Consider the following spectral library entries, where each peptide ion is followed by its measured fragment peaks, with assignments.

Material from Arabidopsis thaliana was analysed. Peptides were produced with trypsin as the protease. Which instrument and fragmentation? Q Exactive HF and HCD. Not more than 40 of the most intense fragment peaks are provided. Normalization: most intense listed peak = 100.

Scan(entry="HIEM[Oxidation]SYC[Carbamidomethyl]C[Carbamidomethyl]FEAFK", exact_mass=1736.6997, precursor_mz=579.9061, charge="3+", mzs=[961.392,833.419,801.360,777.321,759.311,734.351,641.330,614.260,596.250,527.228,508.185,494.261,437.148,380.195,375.170,366.163,365.219,352.906,321.070,302.098,298.628,294.181,293.635,277.120,264.118,251.150,223.156,223.108,209.128,205.098,188.070,178.064,147.113,136.076,133.043,130.087,129.103,120.081,119.050,110.072], intensities=[32,5,25,8,7,5,20,36,26,16,6,9,5,9,9,12,14,5,6,6,7,10,7,6,8,15,10,6,11,6,6,5,16,100,25,8,18,20,5,16], annotation=["y7","","y6","b6","b6-H2O","","y5","b5","b5-H2O","b4","internal C[Carbamidomethyl]FEA","y4","internal C[Carbamidomethyl]FE","b3","","","y3","","internal C[Carbamidomethyl]C[Carbamidomethyl]","","b5-H2O 2+","y2","","internal FE","b4 2+","b2","a2","","","","","","y1","Imm-Y","Imm-C(cam)","y1-NH3","y1-H2O","Imm-F","","Imm-H"])
ID confidence: 99%

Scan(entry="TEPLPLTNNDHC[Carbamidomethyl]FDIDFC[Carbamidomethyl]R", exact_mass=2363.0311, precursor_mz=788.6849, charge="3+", mzs=[1398.741,1269.512,1184.651,1122.559,1067.479,1018.958,1008.446,972.421,966.456,965.958,962.411,954.580,954.354,953.904,953.400,936.484,913.889,857.339,768.404,710.329,655.302,641.941,597.243,482.217,441.237,395.168,343.160,328.150,296.098,231.098,227.103,211.144,203.103,185.092,183.149,175.119,168.065,147.113,140.071,136.076], intensities=[6,6,13,8,19,7,10,7,10,6,100,18,8,12,9,9,7,18,24,11,7,30,8,18,6,7,14,14,8,40,8,44,47,7,80,7,7,8,8,9], annotation=["","y9","","","y17 2+","y16 2+","","y7","","","y15 2+","","","y15-NH3 2+","y15-H2O 2+","","y14 2+","y13 2+","","y5","internal PLTNND","","y4","y3","b4","","","b3","","b2","internal EP","internal PL","a2","","internal PL-CO","y1","","","",""])
ID confidence: 99%

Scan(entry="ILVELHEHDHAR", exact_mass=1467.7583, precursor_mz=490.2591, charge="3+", mzs=[901.408,764.338,678.346,636.296,635.302,621.802,608.306,572.268,563.263,516.308,507.748,498.242,468.542,451.202,406.467,406.403,401.283,388.448,383.214,343.332,302.085,288.203,229.118,227.175,219.753,213.159,208.723,201.124,199.181,186.087,185.164,184.298,175.119,163.986,159.157,136.076,129.102,110.072], intensities=[22,30,45,8,33,93,7,35,14,7,33,8,8,33,7,6,7,7,43,7,39,8,13,48,6,8,79,8,100,7,11,7,30,7,6,10,7,29], annotation=["y7","y6","y11 2+","","y5","y10 2+","","y9 2+","y9-H2O 2+","","y8 2+","y4","","y7 2+","","","","","y3","","","","internal VE","b2","","internal LV","","internal VE-CO","a2","","internal LV-CO","","y1","","","","","Imm-H"])
ID confidence: 99%